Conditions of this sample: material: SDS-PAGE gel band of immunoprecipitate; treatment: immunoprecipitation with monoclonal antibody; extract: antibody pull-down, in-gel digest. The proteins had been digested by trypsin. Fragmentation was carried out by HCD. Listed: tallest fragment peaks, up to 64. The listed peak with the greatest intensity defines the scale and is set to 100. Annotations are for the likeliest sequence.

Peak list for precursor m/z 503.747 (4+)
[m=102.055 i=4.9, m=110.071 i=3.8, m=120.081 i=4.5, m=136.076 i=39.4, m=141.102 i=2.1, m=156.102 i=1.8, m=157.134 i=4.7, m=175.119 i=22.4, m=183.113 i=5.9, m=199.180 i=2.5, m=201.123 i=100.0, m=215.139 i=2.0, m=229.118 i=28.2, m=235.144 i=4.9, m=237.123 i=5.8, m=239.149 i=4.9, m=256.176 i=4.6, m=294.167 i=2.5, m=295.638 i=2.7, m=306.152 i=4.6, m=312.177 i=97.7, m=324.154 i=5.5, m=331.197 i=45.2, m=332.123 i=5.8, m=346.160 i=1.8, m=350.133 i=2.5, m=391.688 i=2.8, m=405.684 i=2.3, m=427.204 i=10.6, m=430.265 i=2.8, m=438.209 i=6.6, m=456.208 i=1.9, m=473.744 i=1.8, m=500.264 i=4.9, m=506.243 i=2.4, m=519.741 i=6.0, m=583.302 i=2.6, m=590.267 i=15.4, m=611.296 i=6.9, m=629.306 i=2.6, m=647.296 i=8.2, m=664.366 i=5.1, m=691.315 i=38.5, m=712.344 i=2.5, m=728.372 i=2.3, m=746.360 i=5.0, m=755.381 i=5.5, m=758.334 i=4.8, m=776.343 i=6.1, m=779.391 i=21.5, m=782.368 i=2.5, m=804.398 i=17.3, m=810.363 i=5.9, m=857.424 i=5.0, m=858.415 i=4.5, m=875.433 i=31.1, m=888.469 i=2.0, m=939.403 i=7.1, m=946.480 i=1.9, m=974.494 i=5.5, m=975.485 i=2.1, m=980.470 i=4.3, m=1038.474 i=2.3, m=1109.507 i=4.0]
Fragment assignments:
175.12 → y_1 +R
312.18 → y_2 +H
427.20 → y_3 +D
590.27 → y_4 +Y
295.64 → y_4²⁺
691.32 → y_5 +T
346.16 → y_5²⁺
804.40 → y_6 +L
875.43 → y_7 +A
974.49 → y_8 +V
229.12 → b_2 +VE
728.37 → b_6
438.21 → b_7²⁺ +M[Oxidation]
1038.47 → b_8 +Y
519.74 → b_8²⁺
294.17 → y_2-H2O
857.42 → y_7-H2O
858.42 → y_7-NH3
201.12 → a_2
215.14 → internal LT
256.18 → internal VR
500.26 → internal VRPM[Oxidation]
102.06 → immonium E
110.07 → immonium H
136.08 → immonium Y
Possible identities: {"VEVRPM[Oxidation]M[Oxidation]YVALTYDHR": 0.99}
Elemental formula: C88H138N24O26S2
Theoretical neutral mass: 2010.9656 Da
Backbone bonds with an ion: 11 of 15
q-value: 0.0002
Order not fixed by the main ion series: V1-E2, V3-M6